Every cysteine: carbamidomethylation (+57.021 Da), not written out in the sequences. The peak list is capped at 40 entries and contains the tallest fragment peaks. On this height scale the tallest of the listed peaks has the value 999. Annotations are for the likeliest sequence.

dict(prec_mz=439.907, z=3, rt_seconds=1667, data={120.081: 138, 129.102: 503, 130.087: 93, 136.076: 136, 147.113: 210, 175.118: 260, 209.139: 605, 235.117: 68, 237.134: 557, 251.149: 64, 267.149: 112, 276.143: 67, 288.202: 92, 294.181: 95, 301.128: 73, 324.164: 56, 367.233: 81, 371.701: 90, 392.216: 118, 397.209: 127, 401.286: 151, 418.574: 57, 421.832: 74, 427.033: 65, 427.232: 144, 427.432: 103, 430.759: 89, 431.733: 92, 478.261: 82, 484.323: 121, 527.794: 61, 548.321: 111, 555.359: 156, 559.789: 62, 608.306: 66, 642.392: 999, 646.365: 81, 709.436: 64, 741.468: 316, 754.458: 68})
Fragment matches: 136.076 is immonium Y; 175.118 is y1; 288.202 is y2; 401.286 is y3; 418.574 is prec-CH4SO+++; 478.261 is y8++; 484.323 is y4-CH4SO; 527.794 is y9-CH4SO++; 548.321 is y4; 559.789 is y9++; 754.458 is y7-CH4SO
Match: AKYHGNVM(+15.99)LLR
How sure: fairly high, 90%
Modified residues: oxidation on M8
Chemical formula: C58H96N18O15S
Monoisotopic mass: 1316.7023 Da
Share of listed intensity explained: 18%
Bonds covered: 6 of 10
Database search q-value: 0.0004
Source protein: Fatty acid synthase (FASN, P49327)
Position in protein: 2437-2447
Observed mass: 1316.699 Da
Order not shown by the fragments: A1-K2, H4-V7

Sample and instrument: The sample originates from Homo sapiens. Digestion: trypsin. Instrument and fragmentation method: Orbitrap Fusion Lumos, HCD.